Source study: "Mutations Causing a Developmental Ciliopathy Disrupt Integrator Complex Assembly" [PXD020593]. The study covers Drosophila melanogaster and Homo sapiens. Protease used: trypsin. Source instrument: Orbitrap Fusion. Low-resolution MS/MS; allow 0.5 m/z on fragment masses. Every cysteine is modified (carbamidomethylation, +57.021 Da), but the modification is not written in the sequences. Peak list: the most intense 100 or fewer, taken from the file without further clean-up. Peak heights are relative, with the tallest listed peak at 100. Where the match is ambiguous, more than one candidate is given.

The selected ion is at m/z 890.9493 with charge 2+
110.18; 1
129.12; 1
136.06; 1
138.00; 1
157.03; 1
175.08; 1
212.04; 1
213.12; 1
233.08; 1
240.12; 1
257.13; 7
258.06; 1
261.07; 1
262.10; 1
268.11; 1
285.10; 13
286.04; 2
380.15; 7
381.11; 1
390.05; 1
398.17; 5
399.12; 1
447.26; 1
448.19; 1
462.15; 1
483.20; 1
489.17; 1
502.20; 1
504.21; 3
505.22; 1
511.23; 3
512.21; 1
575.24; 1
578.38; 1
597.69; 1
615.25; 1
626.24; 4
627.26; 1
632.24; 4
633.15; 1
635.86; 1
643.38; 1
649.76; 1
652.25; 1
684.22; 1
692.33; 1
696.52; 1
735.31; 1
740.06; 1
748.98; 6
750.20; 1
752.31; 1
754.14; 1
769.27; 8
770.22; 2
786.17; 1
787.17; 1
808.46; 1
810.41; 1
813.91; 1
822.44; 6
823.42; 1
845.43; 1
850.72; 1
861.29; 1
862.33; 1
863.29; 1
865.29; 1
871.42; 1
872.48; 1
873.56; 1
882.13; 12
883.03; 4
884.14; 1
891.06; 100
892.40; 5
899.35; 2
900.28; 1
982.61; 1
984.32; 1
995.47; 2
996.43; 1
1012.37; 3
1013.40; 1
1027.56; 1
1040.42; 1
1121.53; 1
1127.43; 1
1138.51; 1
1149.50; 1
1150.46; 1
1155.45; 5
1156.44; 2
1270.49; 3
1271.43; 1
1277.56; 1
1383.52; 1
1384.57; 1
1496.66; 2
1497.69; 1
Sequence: HFLIDCLLHQGGQSR
Certainty: 99%
Elemental formula: C77H121N25O22S | Bond coverage: 14 of 14 | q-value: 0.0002 | Protein: Integrator complex subunit 8 (IntS8, A1ZAK1) | Residues: 464-478 | Taxon: Drosophila melanogaster | Observed mass: 1779.884 Da | Order taken from the database: none
Peak assignments:
157.03: y1-H2O
175.08: y1
257.13: a2
262.10: y2
285.10: b2
380.15: b3-H2O
381.11: b3-H2O isotope
390.05: y3
398.17: b3
399.12: b3 isotope
447.26: y4
483.20: a4
504.21: y5
505.22: y5 isotope
511.23: b4
512.21: b4 isotope
578.38: y10++
615.25: y6-NH3
626.24: b5
627.26: b5 isotope
632.24: y6
633.15: y6 isotope
635.86: y11++
692.33: y12++
748.98: y13++
752.31: y7-NH3
769.27: y7
770.22: y7 isotope
786.17: b6
787.17: b6 isotope
822.44: y14++
865.29: y8-NH3
882.13: precursor-H2O++
899.35: b7
900.28: b7 isotope
995.47: y9
996.43: y9 isotope
1012.37: b8
1013.40: b8 isotope
1121.53: a9
1138.51: y10-NH3
1149.50: b9
1150.46: b9 isotope
1155.45: y10
1156.44: y10 isotope
1270.49: y11
1271.43: y11 isotope
1277.56: b10
1383.52: y12
1384.57: y12 isotope
1496.66: y13
1497.69: y13 isotope